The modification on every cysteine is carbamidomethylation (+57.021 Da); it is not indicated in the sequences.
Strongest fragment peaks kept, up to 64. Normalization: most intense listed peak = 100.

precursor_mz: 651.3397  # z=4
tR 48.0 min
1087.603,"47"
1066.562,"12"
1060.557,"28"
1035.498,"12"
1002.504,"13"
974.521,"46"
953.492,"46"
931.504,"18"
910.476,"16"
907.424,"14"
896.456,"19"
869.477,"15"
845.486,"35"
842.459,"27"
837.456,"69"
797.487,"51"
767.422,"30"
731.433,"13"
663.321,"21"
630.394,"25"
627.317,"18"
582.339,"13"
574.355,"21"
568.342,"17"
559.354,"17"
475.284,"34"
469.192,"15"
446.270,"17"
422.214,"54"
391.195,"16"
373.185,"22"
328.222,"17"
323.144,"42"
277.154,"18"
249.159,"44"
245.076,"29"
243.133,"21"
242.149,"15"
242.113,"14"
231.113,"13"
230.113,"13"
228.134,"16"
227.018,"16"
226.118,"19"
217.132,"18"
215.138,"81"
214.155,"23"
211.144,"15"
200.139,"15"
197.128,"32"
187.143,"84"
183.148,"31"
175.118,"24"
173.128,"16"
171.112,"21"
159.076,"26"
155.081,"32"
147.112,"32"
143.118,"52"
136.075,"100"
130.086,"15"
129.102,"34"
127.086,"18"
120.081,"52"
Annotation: 422.214 (b4) | 120.081 (immonium F) | 953.492 (y9) | 323.144 (b3) | 767.422 (y7) | 175.118 (y1) | 663.321 (b7) | 896.456 (y8) | 582.339 (y4) | 1066.562 (y10) | 1035.498 (b10)
Interpretation: GQHVPGSPFQFTVGPLGEGGAHK(+43.01)VR, low, 40%
Neutral mass: 2601.330 Da

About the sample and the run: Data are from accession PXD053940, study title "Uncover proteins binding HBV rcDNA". The biological source of the sample is Homo sapiens. Experimental condition: strain: HepG2-NTCP-K7; material: cell extract; time: 5 min; extract: streptavidin bead pull-down, urea elution. The protein sample was treated with trypsin for digestion. Mass spectrometer: Orbitrap Exploris 480. Fragmentation method: HCD.